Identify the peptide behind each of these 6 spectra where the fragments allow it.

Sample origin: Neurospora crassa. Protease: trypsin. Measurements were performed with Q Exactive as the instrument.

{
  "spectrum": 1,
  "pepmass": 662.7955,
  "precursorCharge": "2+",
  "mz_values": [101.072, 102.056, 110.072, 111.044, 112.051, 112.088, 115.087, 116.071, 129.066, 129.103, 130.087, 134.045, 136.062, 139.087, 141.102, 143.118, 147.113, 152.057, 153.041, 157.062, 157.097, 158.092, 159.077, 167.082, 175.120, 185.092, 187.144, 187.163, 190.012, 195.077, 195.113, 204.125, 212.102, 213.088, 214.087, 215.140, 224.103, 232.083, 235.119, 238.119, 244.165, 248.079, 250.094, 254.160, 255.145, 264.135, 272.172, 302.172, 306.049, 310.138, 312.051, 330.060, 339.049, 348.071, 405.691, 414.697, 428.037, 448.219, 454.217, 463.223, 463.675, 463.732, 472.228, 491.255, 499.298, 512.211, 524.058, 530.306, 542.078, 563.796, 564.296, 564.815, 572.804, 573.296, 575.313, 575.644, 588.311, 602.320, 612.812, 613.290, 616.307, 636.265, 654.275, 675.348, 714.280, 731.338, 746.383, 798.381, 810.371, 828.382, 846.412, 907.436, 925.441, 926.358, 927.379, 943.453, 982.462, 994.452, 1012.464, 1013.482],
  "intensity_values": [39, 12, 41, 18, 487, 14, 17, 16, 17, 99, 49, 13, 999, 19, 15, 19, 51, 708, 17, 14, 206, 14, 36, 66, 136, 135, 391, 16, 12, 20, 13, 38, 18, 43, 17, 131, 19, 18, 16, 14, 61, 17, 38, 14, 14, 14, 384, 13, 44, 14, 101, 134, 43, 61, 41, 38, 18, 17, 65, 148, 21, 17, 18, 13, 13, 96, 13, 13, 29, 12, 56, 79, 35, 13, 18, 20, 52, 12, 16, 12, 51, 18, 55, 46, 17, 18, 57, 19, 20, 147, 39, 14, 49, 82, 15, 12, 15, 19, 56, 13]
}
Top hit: TISPPDSTSS[Phospho]PR (prob. 0.70) / TISPPDS[Phospho]TSSPR (prob. 0.15) / TISPPDSTS[Phospho]SPR (prob. 0.05) / TISPPDST[Phospho]SSPR (prob. 0.05)
Same sequence; the site is what is uncertain.
Peak identities (best match):
R-NH3 immonium 112.088
y1-NH3+ 158.092
y1+ 175.120
a2+ 187.144
b2+ 215.140
y2-H2O+ 254.160
y2-NH3+ 255.145
y2+ 272.172
b3+ 302.172
int PPD 310.138
y8-H3PO4++ 414.697
y9-H3PO4++ 463.223
y9++ 512.211
y6-H3PO4+ 616.307
precursor-NH3++ 654.275
y6+ 714.280
y7-H3PO4+ 731.338
y8-H3PO4+ 828.382
y9-H3PO4+ 925.441
y8+ 926.358
y10-H3PO4+ 1012.464

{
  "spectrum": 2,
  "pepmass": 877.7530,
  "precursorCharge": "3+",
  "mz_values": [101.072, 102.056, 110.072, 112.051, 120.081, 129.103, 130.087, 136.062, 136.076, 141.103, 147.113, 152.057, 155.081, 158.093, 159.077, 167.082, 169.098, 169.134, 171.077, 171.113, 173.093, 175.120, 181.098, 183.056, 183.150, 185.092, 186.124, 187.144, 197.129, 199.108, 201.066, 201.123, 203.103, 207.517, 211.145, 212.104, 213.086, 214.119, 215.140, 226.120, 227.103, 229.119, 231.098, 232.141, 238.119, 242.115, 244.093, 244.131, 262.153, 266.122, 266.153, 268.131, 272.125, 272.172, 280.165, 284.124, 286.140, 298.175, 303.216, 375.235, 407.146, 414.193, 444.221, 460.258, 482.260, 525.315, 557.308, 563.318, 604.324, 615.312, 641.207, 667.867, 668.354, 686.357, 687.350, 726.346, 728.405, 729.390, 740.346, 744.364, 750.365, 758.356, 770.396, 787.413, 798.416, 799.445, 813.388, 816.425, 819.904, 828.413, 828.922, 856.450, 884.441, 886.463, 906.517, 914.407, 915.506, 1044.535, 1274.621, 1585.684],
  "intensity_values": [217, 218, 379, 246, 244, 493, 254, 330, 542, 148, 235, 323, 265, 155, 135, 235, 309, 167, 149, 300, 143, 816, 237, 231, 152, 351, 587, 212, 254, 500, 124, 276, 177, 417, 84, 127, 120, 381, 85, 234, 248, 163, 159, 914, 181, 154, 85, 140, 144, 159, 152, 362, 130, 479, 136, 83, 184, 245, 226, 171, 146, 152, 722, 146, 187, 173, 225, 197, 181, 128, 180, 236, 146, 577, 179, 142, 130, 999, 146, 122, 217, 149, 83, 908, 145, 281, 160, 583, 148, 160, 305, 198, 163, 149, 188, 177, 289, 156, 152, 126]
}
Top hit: TTSSTAAAAVPSTITEEVSPS[Phospho]TSVTR (prob. 0.75) / TTSSTAAAAVPSTITEEVS[Phospho]PSTSVTR (prob. 0.05)
Same sequence; the site is what is uncertain.
Peak identities (best match):
E immonium 102.056
y1-NH3+ 158.093
y1+ 175.120
b2-H2O+ 185.092
b2+ 203.103
b3-H2O+ 272.125
y3+ 375.235
y7++ 414.193
y5+ 563.318
y7-H3PO4+ 729.390
b9-H2O+ 744.364
y8-H3PO4+ 816.425
y17-H3PO4++ 886.463
y8+ 914.407
y9-H3PO4+ 915.506
y10-H3PO4+ 1044.535
y12-H3PO4+ 1274.621

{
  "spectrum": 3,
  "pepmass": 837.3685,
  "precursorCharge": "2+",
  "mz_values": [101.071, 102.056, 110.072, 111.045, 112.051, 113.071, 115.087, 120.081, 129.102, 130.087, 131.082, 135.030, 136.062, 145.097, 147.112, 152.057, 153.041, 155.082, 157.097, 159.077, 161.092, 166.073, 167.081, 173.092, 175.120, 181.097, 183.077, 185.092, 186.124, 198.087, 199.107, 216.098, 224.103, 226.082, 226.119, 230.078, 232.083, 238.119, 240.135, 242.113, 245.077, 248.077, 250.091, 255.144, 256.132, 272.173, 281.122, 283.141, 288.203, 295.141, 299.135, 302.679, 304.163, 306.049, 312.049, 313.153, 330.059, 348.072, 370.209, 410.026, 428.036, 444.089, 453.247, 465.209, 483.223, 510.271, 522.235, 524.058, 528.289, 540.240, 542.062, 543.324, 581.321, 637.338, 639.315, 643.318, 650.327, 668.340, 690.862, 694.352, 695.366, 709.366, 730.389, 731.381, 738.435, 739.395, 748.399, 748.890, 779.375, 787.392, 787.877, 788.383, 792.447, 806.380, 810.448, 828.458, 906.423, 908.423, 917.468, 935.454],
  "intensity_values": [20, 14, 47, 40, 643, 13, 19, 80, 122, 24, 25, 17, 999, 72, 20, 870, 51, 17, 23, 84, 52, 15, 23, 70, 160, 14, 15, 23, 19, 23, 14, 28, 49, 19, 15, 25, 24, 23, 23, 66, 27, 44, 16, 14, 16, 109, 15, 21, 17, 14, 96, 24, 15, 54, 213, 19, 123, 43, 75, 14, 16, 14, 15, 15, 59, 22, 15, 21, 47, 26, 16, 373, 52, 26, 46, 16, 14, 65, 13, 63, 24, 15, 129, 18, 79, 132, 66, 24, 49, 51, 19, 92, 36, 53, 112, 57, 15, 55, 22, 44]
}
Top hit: TGGT[Phospho]PSGKPST[Phospho]PSALR (prob. 0.70) / TGGT[Phospho]PSGKPS[Phospho]TPSALR (prob. 0.25)
Same sequence; the site is what is uncertain.
Peak identities (best match):
a2+ 131.082
b2+ 159.077
y1+ 175.120
b3-H2O+ 198.087
b3+ 216.098
y2+ 288.203
b4-H3PO4+ 299.135
b6-H3PO4+ 483.223
b7-H3PO4+ 540.240
y5+ 543.324
y12++ 639.315
b8-H3PO4+ 668.340
precursor-H3PO4++ 788.383
y8-H3PO4+ 810.448
y8+ 908.423

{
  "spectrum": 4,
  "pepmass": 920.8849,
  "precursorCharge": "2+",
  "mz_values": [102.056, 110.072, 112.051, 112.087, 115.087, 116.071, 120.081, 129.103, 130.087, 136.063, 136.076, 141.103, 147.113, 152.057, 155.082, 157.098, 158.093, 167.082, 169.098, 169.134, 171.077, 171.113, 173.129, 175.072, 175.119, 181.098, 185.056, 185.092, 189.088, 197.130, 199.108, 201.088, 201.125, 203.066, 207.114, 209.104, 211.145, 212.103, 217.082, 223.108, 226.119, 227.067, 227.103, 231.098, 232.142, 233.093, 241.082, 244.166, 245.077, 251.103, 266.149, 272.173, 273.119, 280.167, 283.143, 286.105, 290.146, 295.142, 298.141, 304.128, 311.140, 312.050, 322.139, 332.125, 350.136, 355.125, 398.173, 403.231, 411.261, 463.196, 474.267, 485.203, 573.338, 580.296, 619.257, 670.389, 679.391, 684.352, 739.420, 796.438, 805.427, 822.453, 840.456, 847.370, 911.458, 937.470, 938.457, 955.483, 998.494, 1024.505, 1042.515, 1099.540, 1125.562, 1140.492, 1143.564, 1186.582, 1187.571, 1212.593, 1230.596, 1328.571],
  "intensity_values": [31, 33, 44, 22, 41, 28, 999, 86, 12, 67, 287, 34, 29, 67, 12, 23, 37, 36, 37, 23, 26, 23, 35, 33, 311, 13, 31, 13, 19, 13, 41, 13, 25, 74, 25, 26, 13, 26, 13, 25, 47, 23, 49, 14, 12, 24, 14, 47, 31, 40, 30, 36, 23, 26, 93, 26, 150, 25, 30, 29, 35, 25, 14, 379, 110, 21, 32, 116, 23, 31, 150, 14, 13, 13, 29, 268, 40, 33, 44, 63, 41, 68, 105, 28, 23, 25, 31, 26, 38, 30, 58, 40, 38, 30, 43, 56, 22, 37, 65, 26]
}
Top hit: DSFYSTSDTS[Phospho]PVAIDR (prob. 0.95)
Peak identities:
R-NH3 immonium 112.087
F immonium 120.081
Y immonium 136.076
y1-NH3+ 158.093
int PV-CO 169.134
int ST-H2O 171.077
int VA 171.113
a2+ 175.072
y1+ 175.119
b2-H2O+ 185.056
int ST 189.088
int PV 197.130
b2+ 203.066
int DT 217.082
int YS-CO 223.108
int YS-H2O 233.093
int YS 251.103
y2-NH3+ 273.119
int FY-CO 283.143
y2+ 290.146
int FY 311.140
a3+ 322.139
b3-H2O+ 332.125
b3+ 350.136
int SFY 398.173
y3+ 403.231
y4+ 474.267
int SFYS 485.203
y5+ 573.338
y6+ 670.389
y8-H3PO4+ 840.456
y9-H3PO4+ 955.483
y10-H3PO4+ 1042.515
y10+ 1140.492
y11-H3PO4+ 1143.564
y12-H3PO4+ 1230.596
y12+ 1328.571

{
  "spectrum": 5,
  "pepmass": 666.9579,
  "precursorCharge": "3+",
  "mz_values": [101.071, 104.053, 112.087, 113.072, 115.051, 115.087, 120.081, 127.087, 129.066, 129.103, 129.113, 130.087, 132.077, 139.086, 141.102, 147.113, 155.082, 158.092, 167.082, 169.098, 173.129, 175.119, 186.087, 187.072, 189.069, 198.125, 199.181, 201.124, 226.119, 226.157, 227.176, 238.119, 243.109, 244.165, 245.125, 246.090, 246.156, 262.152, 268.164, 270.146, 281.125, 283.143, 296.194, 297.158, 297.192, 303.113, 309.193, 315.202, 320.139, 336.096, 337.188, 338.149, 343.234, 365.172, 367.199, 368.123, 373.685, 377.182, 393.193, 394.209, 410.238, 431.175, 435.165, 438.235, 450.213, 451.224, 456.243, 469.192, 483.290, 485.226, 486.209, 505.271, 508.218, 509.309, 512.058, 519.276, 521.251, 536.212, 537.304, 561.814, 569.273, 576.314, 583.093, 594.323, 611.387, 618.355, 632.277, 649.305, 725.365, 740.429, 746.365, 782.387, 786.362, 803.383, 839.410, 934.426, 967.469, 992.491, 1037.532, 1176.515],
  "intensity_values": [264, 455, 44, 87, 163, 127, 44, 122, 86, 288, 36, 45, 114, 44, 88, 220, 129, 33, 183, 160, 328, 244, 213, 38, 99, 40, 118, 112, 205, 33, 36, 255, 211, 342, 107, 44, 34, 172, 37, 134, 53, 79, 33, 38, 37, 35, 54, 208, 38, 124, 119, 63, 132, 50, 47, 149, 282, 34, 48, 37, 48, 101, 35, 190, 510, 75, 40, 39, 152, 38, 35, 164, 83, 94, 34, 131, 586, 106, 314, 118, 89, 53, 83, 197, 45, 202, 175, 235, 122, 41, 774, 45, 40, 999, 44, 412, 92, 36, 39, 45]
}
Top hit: SIS[Phospho]PAVGMGGQMGPQAGMSR (prob. 0.95)
Peak identities:
Q immonium 101.071
M immonium 104.053
R-NH3 immonium 112.087
int GG 115.051
int GP-CO 127.087
int AG 129.066
R immonium 129.113
int PA-CO 141.102
int GP 155.082
y1-NH3+ 158.092
int PA 169.098
a2+ 173.129
y1+ 175.119
int GQ 186.087
int GM 189.069
int PQ-CO 198.125
b2+ 201.124
int PQ 226.119
int GGQ 243.109
y2-NH3+ 245.125
int GMG 246.090
y2+ 262.152
int PAV 268.164
b3-H3PO4+ 270.146
int GPQ 283.143
int PQA 297.158
int GMGG 303.113
int S[Phospho]PA 336.096
y7-NH3++ 365.172
b4-H3PO4+ 367.199
b3+ 368.123
y7++ 373.685
y3+ 393.193
int S[Phospho]PAV 435.165
b5-H3PO4+ 438.235
y4+ 450.213
a5+ 508.218
y5+ 521.251
b5+ 536.212
b6-H3PO4+ 537.304
b7-H3PO4+ 594.323
y6-NH3+ 632.277
y6+ 649.305
b8-H3PO4+ 725.365
y7+ 746.365
b9-H3PO4+ 782.387
y8-NH3+ 786.362
y8+ 803.383
b10-H3PO4+ 839.410
y9+ 934.426
b11-H3PO4+ 967.469
y12+ 1176.515

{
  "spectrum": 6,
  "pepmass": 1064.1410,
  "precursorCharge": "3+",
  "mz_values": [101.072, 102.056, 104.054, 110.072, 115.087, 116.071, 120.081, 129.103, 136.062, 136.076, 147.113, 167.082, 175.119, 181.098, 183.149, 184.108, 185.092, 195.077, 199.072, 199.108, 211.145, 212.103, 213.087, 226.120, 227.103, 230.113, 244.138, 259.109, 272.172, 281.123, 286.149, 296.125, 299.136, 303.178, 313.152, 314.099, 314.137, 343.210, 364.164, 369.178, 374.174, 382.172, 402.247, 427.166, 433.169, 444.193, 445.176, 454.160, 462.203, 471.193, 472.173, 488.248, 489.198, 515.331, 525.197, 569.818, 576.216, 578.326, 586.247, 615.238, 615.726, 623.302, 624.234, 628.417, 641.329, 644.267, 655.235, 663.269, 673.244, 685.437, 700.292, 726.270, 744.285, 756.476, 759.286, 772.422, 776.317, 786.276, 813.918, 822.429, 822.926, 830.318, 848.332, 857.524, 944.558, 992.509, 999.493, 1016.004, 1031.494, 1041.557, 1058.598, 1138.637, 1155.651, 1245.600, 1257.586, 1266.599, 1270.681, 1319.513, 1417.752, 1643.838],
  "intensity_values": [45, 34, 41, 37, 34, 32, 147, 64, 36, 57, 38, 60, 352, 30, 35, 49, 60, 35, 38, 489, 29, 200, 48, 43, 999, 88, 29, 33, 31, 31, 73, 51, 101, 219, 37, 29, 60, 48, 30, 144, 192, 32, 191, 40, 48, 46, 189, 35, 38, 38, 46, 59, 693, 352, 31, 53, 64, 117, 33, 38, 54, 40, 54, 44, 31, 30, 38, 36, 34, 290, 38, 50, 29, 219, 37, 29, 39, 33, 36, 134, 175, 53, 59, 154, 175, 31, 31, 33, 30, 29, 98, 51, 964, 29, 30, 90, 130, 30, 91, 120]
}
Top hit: QTTMMSNAS[Phospho]DDTAIPEFDPNSTAGILVQR (prob. 0.55) / QTTMMSNASDDT[Phospho]AIPEFDPNSTAGILVQR (prob. 0.35) / QTTMMS[Phospho]NASDDTAIPEFDPNSTAGILVQR (prob. 0.10)
Same sequence; the site is what is uncertain.
Peak identities (best match):
a1+ 101.072
E immonium 102.056
M immonium 104.054
F immonium 120.081
y1+ 175.119
int IP-CO 183.149
int PE-CO 199.108
int IP 211.145
b2-H2O+ 212.103
b2-NH3+ 213.087
int PE 227.103
b2+ 230.113
int PNS-H2O 281.123
y2-NH3+ 286.149
int PNS 299.136
y2+ 303.178
b3-H2O+ 313.152
b3-NH3+ 314.137
int PEF 374.174
y3+ 402.247
b4-H2O+ 444.193
b4-NH3+ 445.176
b4+ 462.203
int PEFD 489.198
y4+ 515.331
y11-NH3++ 569.818
b5-NH3+ 576.216
y11++ 578.326
y5+ 628.417
y6+ 685.437
int PEFDPN 700.292
y7+ 756.476
b7-H2O+ 776.317
y15-NH3++ 813.918
y15++ 822.429
y15++ M+1 822.926
b8-NH3+ 848.332
y8+ 857.524
y9+ 944.558
precursor-H3PO4+++ 1031.494
y10+ 1058.598
y11-NH3+ 1138.637
y11+ 1155.651
y12+ 1270.681
y13+ 1417.752
y15+ 1643.838